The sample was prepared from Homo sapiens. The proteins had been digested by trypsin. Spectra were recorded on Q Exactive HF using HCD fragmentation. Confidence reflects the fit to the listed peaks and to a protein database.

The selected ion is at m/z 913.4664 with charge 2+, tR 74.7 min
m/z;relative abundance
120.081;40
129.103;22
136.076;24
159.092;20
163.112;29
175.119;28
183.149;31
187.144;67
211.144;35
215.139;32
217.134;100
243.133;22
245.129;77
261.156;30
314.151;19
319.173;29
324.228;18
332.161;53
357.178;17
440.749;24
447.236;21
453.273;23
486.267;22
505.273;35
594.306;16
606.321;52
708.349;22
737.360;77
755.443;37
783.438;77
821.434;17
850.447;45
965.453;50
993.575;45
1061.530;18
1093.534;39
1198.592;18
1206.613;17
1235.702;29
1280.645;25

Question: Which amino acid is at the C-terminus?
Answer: Lysine, K.

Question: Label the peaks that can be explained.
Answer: 261.156 = y2 | 447.236 = y3 | 594.306 = y4 | 708.349 = y5 | 821.434 = y6 | 1280.645 = y10 | 215.139 = b2 | 129.103 = y1-H2O | 187.144 = a2 | 314.151 = int PFS-H2O | 332.161 = int PFS | 120.081 = Imm-F | 159.092 = Imm-W

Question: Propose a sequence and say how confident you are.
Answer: TLPFSPSQFLNFWNK
Match confidence: 99%

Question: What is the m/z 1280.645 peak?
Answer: m/z 1280.645, ion y10, the last 10 residues (PSQFLNFWNK), charge 1+.

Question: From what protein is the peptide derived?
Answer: Myb-related protein B (MYBL2, P10244), residues 448 to 462.